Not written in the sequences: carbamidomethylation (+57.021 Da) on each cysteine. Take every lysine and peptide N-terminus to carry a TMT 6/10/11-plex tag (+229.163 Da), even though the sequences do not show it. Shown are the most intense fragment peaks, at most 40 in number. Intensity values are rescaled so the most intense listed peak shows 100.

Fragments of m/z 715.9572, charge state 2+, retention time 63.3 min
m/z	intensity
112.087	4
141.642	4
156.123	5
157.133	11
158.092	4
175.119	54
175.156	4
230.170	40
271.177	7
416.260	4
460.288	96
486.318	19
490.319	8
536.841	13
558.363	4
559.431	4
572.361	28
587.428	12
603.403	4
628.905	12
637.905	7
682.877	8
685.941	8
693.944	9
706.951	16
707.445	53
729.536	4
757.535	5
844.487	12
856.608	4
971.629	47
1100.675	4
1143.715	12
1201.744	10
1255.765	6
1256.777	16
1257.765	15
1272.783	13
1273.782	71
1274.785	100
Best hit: KGLVDTALR (99%)
Modifications: only the fixed ones
Formula: C58[13C]8H117N15[15N]2O17
Mass error: -1.7 ppm
Explained intensity: 59%
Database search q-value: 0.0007
Neutral mass: 1429.900 Da
Stretches of unproven order: G2-L3
Ion assignments: {"112.087": "imm. R-NH3", "158.092": "y1-NH3+", "175.119": "y1+", "230.170": "cleaved tag", "271.177": "y2-NH3+", "460.288": "y4+", "486.318": "b5++", "536.841": "b6++", "559.431": "a1+", "572.361": "b7++", "587.428": "b1+", "628.905": "b8++", "706.951": "precursor-H2O++", "707.445": "precursor-NH3++", "729.536": "a3+", "757.535": "b3+", "844.487": "y8+", "856.608": "b4+", "971.629": "b5+", "1143.715": "b7+"}

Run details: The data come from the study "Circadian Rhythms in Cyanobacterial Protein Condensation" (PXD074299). In terms of species, the sample is from Synechococcus elongatus PCC 7942 = FACHB-805. Sample details: strain: PCC 7942; time: dusk; extract: insoluble pellet fraction. Protease: trypsin. Instrument used: Orbitrap Fusion Lumos. Fragmentation used: HCD.